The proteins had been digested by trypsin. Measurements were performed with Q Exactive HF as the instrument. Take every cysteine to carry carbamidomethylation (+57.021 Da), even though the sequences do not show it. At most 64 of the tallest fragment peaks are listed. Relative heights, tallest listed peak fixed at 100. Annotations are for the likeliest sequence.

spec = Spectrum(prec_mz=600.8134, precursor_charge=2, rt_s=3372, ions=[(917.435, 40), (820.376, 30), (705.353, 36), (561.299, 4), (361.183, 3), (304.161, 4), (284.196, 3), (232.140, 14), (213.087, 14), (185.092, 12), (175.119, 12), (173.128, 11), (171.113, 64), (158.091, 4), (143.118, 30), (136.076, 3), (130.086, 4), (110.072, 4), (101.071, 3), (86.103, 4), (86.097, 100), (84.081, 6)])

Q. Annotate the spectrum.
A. imm L/I = 86.097, b2 = 171.113, y9 = 917.435, y7 = 705.353, y8 = 820.376, a2 = 143.118, y2 = 232.140, PD internal = 213.087, PD-CO internal = 185.092, y1 = 175.119, y5 = 561.299, y1-NH3 = 158.091, b3 = 284.196, y3 = 361.183

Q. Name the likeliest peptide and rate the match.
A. VALPDGSSLEGR
Estimated confidence: very high

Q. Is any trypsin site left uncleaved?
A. No missed sites.